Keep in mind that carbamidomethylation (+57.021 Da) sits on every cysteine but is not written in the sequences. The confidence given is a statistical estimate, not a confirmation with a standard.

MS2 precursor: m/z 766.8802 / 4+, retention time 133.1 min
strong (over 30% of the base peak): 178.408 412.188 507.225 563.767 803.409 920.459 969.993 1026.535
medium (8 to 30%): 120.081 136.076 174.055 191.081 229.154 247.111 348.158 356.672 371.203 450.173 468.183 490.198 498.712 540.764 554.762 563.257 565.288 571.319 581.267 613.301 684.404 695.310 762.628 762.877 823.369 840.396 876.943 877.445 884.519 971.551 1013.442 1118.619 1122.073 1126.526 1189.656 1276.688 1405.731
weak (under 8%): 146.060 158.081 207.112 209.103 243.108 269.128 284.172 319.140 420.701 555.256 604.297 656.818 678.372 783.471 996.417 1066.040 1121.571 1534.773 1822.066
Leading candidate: HADGSLNQW[Trp->Kynurenin]LVSFAEESAFSTVLSISHK
ID confidence: high
Competing matches: n/a
Precursor mass error: -0.7 ppm
Cleavages seen: 23 of 27
From protein: DmX-like protein 1 (DMXL1, Q9Y485)
Residues: 603-630
Protein's organism: Homo sapiens
Measured neutral mass: 3063.492 Da
Order taken from the database: H1-A2, D3-G4, S24-I25, H27-K28
Fragment ions:
* 120.081 = imm(F)
* 191.081 = b(4)++
* 209.103 = b(2)
* 243.108 = internal NQ
* 284.172 = y(2)
* 319.140 = internal QW[Trp->Kynurenin]
* 348.158 = b(7)++
* 371.203 = y(3)
* 412.188 = b(8)++
* 450.173 = b(5)-H2O
* 468.183 = b(5)
* 498.712 = b(9)-NH3++
* 507.225 = b(9)++
* 554.762 = b(10)-H2O++
* 555.256 = b(10)-NH3++
* 563.257 = b(6)-H2O
* 563.767 = b(10)++
* 571.319 = y(5)
* 581.267 = b(6)
* 604.297 = b(11)-H2O++
* 613.301 = b(11)++
* 656.818 = b(12)++
* 684.404 = y(6)
* 695.310 = b(7)
* 762.628 = p-NH3++++
* 762.877 = p-NH3++++ iso1
* 783.471 = y(7)
* 803.409 = y(15)++
* 823.369 = b(8)
* 876.943 = y(16)++
* 877.445 = y(16)++ iso1
* 884.519 = y(8)
* 920.459 = y(17)++
* 969.993 = y(18)++
* 971.551 = y(9)
* 996.417 = b(9)-NH3
* 1013.442 = b(9)
* 1026.535 = y(19)++
* 1118.619 = y(10)
* 1121.571 = y(20)++
* 1122.073 = y(20)++ iso1
* 1126.526 = b(10)
* 1189.656 = y(11)
* 1276.688 = y(12)
* 1405.731 = y(13)
* 1534.773 = y(14)

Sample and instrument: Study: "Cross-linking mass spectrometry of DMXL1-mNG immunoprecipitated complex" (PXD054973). The sample was sourced from Homo sapiens. Proteins were proteolysed with trypsin. Fragmentation: HCD; instrument: Orbitrap Fusion Lumos.